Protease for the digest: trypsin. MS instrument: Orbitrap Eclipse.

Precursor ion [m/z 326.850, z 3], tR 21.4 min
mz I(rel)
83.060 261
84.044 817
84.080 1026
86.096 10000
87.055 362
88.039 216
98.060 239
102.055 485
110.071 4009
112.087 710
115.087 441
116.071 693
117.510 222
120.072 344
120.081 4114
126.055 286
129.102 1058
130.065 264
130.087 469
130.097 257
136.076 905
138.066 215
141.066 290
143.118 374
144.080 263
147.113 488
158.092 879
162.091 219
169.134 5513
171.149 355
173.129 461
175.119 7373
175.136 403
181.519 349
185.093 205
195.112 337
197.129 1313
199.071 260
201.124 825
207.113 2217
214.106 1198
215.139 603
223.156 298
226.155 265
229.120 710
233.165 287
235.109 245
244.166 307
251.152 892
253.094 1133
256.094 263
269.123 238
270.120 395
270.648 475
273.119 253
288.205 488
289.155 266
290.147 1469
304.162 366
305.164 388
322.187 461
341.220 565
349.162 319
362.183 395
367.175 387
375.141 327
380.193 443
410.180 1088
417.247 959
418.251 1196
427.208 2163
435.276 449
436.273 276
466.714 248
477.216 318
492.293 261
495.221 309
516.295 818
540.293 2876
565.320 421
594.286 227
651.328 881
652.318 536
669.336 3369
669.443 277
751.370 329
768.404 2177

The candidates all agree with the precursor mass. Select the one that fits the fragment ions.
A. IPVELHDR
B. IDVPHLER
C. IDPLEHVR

Choice A, IPVELHDR. Count the b and y ions that match: 8 for A, 4 for B and 4 for C.

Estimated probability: 0.99
What each peak is: y1 (175.119); y2 (290.147); y3 (427.208); y3^2 (214.106); y4 (540.293); y4^2 (270.648); y5 (669.336); y6 (768.404); y7^3 (289.155); y1-17 (158.092); y2-17 (273.119); y3-17 (410.180); y5-18 (651.328); y6-17 (751.370); int PV-28 (169.134); int PV (197.129); int VE-28 (201.124); int LH-28 (223.156); int VE (229.120); int LH (251.152); int HD (253.094); int ELH-18 (362.183); int ELH (380.193); int ELHD (495.221); E-18 immonium (84.044); L/I immonium (86.096); D immonium (88.039); E immonium (102.055); H immonium (110.071); R-17 immonium (112.087)